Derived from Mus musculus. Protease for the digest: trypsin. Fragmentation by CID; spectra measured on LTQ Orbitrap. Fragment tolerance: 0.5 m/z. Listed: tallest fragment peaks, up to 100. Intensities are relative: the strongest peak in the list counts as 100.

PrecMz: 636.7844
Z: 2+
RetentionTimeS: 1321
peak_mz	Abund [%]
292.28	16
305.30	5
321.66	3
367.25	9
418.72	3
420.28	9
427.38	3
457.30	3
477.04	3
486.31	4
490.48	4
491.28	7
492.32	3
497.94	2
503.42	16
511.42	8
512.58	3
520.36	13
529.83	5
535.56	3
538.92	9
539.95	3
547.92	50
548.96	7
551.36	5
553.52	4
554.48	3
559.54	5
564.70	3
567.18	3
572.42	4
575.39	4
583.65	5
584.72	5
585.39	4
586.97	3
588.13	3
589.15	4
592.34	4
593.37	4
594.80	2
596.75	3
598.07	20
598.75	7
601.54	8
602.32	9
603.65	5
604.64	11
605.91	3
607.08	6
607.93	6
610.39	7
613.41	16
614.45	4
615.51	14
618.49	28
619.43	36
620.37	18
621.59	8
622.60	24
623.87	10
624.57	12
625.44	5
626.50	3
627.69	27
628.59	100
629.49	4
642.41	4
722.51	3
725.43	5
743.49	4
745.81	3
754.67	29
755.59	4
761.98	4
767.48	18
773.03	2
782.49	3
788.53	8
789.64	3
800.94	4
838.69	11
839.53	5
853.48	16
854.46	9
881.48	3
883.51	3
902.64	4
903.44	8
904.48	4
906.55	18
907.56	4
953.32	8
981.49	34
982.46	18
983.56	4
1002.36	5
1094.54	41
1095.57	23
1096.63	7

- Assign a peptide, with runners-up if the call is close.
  {"HTQPSSSGAQLC(+57.02)": "high, 98%"}

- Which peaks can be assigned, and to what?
  292.28 (y2), 367.25 (b3), 420.28 (y3), 491.28 (y4), 492.32 (y4 13C), 547.92 (b11(2+)), 551.36 (b5), 627.69 (parent-H2O(2+)), 722.51 (y7), 725.43 (b7), 782.49 (b8), 853.48 (b9), 854.46 (b9 13C), 906.55 (y9), 907.56 (y9 13C), 981.49 (b10), 982.46 (b10 13C), 1094.54 (b11), 1095.57 (b11 13C)

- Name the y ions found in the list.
  y2, y3, y4, y7 and y9.

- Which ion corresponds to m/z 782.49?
  The ion observed at m/z 782.49 is b8. It represents the first 8 residues (HTQPSSSG), charge 1+.